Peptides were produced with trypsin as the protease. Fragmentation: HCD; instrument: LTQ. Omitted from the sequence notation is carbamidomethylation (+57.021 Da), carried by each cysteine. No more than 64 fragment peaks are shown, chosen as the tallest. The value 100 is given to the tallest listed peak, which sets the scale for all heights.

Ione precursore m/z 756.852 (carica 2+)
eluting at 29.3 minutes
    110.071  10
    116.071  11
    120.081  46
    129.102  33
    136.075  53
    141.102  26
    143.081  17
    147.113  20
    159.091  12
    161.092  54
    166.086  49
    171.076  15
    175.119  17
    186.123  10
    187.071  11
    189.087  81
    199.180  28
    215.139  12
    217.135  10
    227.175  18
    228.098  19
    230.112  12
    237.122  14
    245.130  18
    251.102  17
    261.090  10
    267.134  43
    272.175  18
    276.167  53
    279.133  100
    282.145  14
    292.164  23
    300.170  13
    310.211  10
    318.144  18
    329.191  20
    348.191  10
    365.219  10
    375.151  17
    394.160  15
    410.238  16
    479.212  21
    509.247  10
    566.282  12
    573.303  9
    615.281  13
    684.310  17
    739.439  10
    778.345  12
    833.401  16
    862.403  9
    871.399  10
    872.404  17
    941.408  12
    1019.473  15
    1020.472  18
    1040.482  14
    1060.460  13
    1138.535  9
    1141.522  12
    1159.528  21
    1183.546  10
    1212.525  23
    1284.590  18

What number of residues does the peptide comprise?
It has 14 residues.

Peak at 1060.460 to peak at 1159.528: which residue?
Difference 99.068, in line with valine (V) (residue mass 99.068).

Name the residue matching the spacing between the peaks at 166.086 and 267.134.
That is a gap of 101.048, so it matches threonine (T) (residue mass 101.048).

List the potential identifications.
* TSGEYLTHNGVSTF (prob. 0.98)

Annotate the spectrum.
ion	m/z
immonium H	110.071
immonium F	120.081
immonium Y	136.075
a2	161.092
y1	166.086
b2-H2O	171.076
b2	189.087
b3-H2O	228.098
y2	267.134
b4	375.151
b12-NH3 2+	615.281
y8	862.403
b8-H2O	871.399
b10	1060.460
b11-H2O	1141.522
b11	1159.528

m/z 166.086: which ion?
The peak at m/z 166.086 is y1: the last residue (F), charge 1+.

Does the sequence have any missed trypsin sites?
There are none.

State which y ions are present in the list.
y1, y2 and y8.